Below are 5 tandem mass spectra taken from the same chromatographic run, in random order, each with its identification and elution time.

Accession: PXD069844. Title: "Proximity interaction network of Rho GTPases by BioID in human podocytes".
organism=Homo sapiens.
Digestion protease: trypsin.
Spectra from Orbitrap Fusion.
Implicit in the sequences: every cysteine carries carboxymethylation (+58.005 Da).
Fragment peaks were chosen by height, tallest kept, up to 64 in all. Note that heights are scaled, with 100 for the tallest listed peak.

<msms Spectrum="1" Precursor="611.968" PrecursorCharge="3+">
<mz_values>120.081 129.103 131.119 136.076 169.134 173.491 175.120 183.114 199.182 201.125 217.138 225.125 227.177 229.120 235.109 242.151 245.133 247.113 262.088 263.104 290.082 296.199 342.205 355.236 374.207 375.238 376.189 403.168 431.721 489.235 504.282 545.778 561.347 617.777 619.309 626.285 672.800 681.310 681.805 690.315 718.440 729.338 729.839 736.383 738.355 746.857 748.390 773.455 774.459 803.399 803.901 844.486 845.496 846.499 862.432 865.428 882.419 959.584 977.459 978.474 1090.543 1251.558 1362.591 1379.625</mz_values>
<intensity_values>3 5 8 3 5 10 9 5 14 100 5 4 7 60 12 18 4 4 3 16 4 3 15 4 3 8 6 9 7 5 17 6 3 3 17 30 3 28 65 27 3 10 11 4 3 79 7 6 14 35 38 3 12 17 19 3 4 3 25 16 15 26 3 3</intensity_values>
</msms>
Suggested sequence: DLILQCLDDKDESIR (99%)
Peak identities: y1 at 175.120, int(LI-CO) at 199.182, a2 at 201.125, int(LI) at 227.177, b2 at 229.120, int(LQ) at 242.151, int(QC-CO) at 262.088, int(QC) at 290.082, b3 at 342.205, int(ILQ) at 355.236, y6++ at 374.207, y3 at 375.238, int(LQC) at 403.168, y7++ at 431.721, y8++ at 489.235, y4 at 504.282, y9++ at 545.778, y10-NH3++ at 617.777, y5 at 619.309, y10++ at 626.285, y11-H2O++ at 681.310, y11-NH3++ at 681.805, y11++ at 690.315, y12++ at 746.857, y13++ at 803.399, y13++ isotope at 803.901, y7 at 862.432, y8 at 977.459, y9 at 1090.543, y10 at 1251.558, y11-NH3 at 1362.591, y11 at 1379.625
Retention time: 110.1 min

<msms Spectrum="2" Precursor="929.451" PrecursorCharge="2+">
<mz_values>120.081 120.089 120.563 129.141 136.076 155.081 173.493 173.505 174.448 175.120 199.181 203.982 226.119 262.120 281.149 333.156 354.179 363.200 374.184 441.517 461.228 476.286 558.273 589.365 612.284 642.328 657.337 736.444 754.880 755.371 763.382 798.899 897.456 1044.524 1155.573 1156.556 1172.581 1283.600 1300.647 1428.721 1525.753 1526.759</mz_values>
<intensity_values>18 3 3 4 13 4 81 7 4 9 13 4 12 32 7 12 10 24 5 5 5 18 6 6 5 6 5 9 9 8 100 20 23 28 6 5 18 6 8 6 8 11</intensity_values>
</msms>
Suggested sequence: FNAPGAQQFCFLLSTR (99%)
Peak identities: imm F at 120.081, int(PG) at 155.081, y1 at 175.120, int(APG) at 226.119, b2 at 262.120, b3 at 333.156, int(PGAQ) at 354.179, y3 at 363.200, y4 at 476.286, b6 at 558.273, y5 at 589.365, y6 at 736.444, y13++ at 763.382, y14++ at 798.899, y7 at 897.456, y8 at 1044.524, y9 at 1172.581, y10 at 1300.647, y13 at 1525.753, y13 isotope at 1526.759
Retention time: 133.3 min

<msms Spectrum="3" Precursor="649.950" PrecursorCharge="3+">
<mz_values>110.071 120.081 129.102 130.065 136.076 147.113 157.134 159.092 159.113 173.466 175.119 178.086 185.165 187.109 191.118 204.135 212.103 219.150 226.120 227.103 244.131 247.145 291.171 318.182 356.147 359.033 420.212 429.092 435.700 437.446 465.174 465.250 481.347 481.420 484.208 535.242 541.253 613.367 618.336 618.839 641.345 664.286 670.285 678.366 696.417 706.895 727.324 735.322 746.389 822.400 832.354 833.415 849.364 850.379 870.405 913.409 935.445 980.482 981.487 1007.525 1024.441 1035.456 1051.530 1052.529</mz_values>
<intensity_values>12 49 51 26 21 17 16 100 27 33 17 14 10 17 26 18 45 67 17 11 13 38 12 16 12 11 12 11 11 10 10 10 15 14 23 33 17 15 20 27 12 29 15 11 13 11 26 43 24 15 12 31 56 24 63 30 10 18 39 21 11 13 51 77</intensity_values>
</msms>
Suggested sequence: DKPEEQWWNAEDSEGK (99%)
Peak identities: y1-H2O at 129.102, y1 at 147.113, imm W at 159.092, y2-NH3 at 187.109, y2 at 204.135, b2-H2O at 226.120, b2-NH3 at 227.103, b2 at 244.131, int(PEE) at 356.147, y4 at 420.212, int(PEEQ) at 484.208, y5 at 535.242, b8-H2O++ at 541.253, y6 at 664.286, int(PEEQW) at 670.285, b6 at 727.324, y7 at 735.322, y8 at 849.364, b7 at 913.409, y9 at 1035.456
Looks chimeric with: FVAFSGEGQSLR [z=2] - y1 at 175.119, b2 at 247.145, b3 at 318.182, b4 at 465.250, y7 at 746.389, y8 at 833.415, y9 at 980.482, y10 at 1051.530
Retention time: 81.7 min

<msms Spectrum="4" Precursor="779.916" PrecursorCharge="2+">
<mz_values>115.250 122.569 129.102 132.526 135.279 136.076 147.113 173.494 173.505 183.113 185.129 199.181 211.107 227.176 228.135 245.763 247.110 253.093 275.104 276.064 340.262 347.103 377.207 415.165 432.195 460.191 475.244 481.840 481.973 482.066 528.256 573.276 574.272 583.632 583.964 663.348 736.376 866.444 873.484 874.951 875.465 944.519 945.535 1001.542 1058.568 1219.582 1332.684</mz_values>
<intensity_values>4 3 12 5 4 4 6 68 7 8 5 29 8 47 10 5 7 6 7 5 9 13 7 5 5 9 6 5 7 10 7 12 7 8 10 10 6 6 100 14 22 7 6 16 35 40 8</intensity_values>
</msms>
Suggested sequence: LLLCGGAPLSATTQR (99%)
Peak identities: a2 at 199.181, b2 at 227.176, int(CGG) at 276.064, b3 at 340.262, int(CGGA) at 347.103, y6 at 663.348, y8 at 873.484, y9 at 944.519, y10 at 1001.542, y11 at 1058.568, y12 at 1219.582
Retention time: 99.3 min

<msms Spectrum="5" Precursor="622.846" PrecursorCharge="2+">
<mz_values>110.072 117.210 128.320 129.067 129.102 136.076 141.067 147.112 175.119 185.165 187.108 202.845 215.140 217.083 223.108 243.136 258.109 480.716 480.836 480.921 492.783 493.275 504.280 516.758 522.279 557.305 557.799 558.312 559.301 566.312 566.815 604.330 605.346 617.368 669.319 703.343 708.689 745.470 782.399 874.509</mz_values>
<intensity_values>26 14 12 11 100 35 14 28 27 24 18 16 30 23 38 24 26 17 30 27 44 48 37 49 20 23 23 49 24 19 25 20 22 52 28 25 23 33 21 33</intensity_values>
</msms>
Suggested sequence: LEQEKLELSR (99%)
Peak identities: y1 at 175.119, a2 at 215.140, b2 at 243.136, y8-H2O++ at 492.783, y8-NH3++ at 493.275, y4 at 504.280, y9-H2O++ at 557.305, y9-NH3++ at 557.799, y9++ at 566.312, y9++ isotope at 566.815, y5 at 617.368, y6 at 745.470, y7 at 874.509
Retention time: 53.6 min